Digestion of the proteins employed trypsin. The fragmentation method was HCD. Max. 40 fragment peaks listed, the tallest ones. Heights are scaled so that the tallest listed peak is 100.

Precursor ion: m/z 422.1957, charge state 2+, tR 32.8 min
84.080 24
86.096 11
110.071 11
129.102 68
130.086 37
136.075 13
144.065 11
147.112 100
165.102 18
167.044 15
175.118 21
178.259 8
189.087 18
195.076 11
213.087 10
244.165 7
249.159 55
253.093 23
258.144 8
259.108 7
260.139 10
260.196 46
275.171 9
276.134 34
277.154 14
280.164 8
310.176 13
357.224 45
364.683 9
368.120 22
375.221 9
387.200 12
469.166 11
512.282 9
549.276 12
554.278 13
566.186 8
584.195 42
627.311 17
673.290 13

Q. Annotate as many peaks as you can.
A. 147.112 = y1 +K | 260.196 = y2 +L | 375.221 = y3 +D | 512.282 = y4 +H | 627.311 = y5 +D | 364.683 = y6(2+) +T | 469.166 = b4 | 584.195 = b5 +D | 129.102 = y1-18 | 130.086 = y1-17 | 566.186 = b5-18 | 189.087 = a2 | 368.120 = DHD internal | 84.080 = imm(K-17) | 86.096 = imm(L/I) | 110.071 = imm(H)

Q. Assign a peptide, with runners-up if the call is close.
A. DTDHDLK
Estimated confidence: 99%